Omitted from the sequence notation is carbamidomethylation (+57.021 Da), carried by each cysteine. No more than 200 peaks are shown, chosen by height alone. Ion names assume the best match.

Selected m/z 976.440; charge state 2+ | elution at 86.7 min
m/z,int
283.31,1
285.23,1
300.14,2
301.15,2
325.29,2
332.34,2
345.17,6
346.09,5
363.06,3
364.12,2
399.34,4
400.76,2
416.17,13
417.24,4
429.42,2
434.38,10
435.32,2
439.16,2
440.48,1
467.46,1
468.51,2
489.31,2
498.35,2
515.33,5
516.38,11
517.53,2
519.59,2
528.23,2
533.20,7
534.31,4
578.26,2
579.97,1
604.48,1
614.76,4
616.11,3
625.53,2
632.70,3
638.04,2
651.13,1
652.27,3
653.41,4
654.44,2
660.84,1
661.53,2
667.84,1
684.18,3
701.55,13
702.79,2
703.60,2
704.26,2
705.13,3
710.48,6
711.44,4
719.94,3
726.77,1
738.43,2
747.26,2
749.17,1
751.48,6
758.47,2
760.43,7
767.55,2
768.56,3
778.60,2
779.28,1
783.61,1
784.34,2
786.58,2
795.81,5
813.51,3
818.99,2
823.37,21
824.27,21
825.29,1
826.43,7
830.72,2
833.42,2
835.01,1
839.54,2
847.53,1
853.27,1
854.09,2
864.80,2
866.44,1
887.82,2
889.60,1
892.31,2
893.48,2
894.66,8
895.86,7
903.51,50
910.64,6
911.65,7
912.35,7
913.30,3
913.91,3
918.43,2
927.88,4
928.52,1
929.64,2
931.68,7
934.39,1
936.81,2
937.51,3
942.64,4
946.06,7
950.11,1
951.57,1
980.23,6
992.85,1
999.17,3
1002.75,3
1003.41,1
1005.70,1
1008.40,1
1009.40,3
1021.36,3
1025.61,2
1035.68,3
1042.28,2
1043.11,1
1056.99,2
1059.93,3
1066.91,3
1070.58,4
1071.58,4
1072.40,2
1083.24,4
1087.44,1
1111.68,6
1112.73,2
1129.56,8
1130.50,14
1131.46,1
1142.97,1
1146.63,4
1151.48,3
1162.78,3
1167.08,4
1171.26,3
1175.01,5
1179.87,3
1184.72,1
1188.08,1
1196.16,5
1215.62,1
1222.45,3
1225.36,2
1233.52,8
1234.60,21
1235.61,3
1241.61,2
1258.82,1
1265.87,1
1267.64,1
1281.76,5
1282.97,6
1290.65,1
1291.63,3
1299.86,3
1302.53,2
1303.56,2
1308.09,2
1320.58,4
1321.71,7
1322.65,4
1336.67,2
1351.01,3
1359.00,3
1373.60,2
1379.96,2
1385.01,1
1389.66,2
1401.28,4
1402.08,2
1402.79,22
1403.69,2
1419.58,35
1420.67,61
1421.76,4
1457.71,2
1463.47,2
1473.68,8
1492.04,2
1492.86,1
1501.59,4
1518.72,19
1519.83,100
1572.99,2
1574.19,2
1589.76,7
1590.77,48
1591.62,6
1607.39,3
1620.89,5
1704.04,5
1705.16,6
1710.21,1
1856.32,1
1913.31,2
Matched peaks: 363.06: y3 +NTE, 434.38: y4 +A, 533.20: y5 +V, 1129.56: y10, 516.38: b5, 653.41: b6 +H, 823.37: b8 +GI, 1070.58: b10 +SC, 1233.52: b11 +Y, 1320.58: b12 +S, 1419.58: b13 +V, 1518.72: b14 +V, 1589.76: b15 +A, 345.17: y3-H2O, 416.17: y4-H2O, 515.33: y5-H2O, 1302.53: b12-H2O, 701.55: b13-H2O 2+ or y7-H2O, 435.32: y4 13C, 517.53: b5 13C, 654.44: b6 13C
Sequences that fit: {"(ac)-SGETVHGISCYSVVANTE": "99%"}
Mods: acetylation on the N-terminus | Theoretical neutral mass: 1950.8629 Da | Cleavages seen: 9 of 17 | From protein: ATP-dependent 6-phosphofructokinase (pfk1, O42938) | Protein's organism: Schizosaccharomyces pombe

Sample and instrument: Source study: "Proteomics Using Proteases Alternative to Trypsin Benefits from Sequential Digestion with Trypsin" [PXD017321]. The sample analysed here came from Schizosaccharomyces pombe OY26. Conditions of this sample: strain: oy26; material: whole cell lysate; extract: in-gel digest with AspN. The proteins underwent Asp-N digestion. How were the spectra acquired? On LTQ Orbitrap Elite, using CID. Fragment masses are of low resolution, good to about 0.5 m/z.